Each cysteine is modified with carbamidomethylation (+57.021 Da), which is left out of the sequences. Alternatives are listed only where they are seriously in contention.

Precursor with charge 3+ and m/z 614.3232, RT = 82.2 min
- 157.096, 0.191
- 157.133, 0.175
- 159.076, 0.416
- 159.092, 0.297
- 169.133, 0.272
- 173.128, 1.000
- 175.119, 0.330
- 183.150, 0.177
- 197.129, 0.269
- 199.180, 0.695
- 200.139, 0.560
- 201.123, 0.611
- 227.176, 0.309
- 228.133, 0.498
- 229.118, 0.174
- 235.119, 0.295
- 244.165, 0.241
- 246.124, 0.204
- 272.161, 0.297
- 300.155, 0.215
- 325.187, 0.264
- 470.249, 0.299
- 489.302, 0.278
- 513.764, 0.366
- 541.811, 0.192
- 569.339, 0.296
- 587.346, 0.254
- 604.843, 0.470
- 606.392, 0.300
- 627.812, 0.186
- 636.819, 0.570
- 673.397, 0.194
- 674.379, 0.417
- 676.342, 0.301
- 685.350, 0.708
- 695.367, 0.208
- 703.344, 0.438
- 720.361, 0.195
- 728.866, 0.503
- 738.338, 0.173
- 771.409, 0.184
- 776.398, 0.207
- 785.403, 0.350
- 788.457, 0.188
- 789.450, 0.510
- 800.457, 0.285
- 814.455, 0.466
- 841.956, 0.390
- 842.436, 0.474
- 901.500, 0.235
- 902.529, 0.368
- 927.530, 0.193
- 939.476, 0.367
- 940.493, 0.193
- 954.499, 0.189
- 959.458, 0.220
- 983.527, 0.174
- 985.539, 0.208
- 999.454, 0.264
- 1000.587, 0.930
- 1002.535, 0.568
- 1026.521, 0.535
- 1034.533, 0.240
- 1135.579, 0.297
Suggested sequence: SALLSPHTCSISGLLER (near certain)
Modifications: only the fixed ones
Calculated mass: 1839.9513 Da
Mass error: -1.9 ppm
Share of listed intensity explained: 28%
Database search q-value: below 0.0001
Neutral mass: 1839.948 Da
Order not fixed by the main ion series: S1-A2, C9-I11, G13-E16
Interpreted peaks: 175.119 y(1); 587.346 y(5); 674.379 y(6); 1034.533 y(9); 1135.579 y(10); 636.819 y(11)(2+); 685.350 y(12)(2+); 728.866 y(13)(2+); 785.403 y(14)(2+); 841.956 y(15)(2+); 159.076 b(2); 272.161 b(3); 569.339 b(6); 627.812 b(12)(2+); 676.342 y(12)-18(2+); 720.361 y(13)-17(2+); 776.398 y(14)-18(2+); 244.165 a(3)

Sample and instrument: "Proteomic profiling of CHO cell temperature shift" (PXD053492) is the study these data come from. The specimen is from Cricetulus griseus. The sample: strain: CHO-K1 (monoclonal antibody producing); material: cells; medium: SFM-II; treatment: 37 °C (no shift). Proteins were digested with trypsin. Measured on Orbitrap Eclipse (HCD).